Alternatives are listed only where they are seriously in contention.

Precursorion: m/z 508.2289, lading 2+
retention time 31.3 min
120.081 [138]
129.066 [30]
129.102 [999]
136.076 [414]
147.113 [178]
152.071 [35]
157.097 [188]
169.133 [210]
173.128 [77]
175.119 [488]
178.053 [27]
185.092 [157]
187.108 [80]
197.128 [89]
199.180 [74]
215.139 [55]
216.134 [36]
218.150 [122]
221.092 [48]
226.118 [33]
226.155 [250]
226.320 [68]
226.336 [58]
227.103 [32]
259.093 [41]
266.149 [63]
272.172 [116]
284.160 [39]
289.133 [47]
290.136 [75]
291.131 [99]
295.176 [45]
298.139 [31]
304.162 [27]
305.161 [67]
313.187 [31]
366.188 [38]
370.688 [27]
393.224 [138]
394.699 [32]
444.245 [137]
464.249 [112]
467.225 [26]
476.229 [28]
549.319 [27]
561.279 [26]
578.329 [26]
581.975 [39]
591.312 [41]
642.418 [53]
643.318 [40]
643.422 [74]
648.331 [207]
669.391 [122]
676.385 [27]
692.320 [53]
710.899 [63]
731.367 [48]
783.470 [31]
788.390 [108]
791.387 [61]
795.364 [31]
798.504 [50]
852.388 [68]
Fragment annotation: 136.076 (imm(Y)) | 175.119 (y1) | 221.092 (b2) | 304.162 (y2) | 476.229 (precursor-CH4SO^2) | 591.312 (y5) | 648.331 (y6) | 731.367 (y7-CH4SO) | 788.390 (y8-CH4SO) | 795.364 (y7) | 852.388 (y8)
What it could be:
* YGM(+15.99)GTSVER (prob. 0.99)
Molecular formula: C41H66N12O16S
Monoisotopic mass: 1014.4440 Da
Error: -0.8 ppm
Matched intensity: 24%
Bonds covered: 6 of 8
Order taken from the database: T5-V7

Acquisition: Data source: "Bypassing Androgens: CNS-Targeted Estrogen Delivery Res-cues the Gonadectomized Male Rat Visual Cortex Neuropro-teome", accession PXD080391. Organism: Rattus norvegicus. Protease: trypsin. Tandem mass spectra were obtained on Orbitrap Exploris 480.